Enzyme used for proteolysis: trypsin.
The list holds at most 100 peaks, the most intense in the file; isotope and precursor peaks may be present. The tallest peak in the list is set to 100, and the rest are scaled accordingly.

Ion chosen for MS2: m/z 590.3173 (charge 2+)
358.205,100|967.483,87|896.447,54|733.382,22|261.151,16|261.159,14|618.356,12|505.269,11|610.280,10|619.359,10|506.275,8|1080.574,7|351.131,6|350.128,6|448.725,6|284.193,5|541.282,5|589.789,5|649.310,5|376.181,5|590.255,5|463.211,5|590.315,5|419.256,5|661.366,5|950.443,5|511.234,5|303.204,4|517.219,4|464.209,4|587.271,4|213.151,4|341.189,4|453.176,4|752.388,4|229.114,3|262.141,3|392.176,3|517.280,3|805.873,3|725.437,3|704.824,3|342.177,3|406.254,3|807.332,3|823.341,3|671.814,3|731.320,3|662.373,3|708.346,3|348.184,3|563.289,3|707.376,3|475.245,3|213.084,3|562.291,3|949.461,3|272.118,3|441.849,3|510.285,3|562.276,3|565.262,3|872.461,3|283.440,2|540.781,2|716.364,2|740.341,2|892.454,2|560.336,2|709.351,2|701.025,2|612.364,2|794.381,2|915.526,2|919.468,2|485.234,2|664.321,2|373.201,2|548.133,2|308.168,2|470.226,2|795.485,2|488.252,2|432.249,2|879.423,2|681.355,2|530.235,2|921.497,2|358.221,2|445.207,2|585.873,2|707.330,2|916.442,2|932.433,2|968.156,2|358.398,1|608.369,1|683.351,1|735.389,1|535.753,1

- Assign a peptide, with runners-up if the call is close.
  VIAYDLFPNK (almost certain, 99%)

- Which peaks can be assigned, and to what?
  261.16 y2 | 358.21 y3 | 505.27 y4 | 618.36 y5 | 733.38 y6 | 896.45 y7 | 448.73 y7^2 | 967.48 y8 | 1080.57 y9 | 540.78 y9^2 | 284.19 b3 | 562.29 b5 | 919.47 b8 | 488.25 y4-NH3 | 716.36 y6-NH3 | 879.42 y7-NH3 | 949.46 y8-H2O | 950.44 y8-NH3 | 475.25 y8-H2O^2 | 590.32 precursor^2 | 376.18 internal DLF | 392.18 internal YDL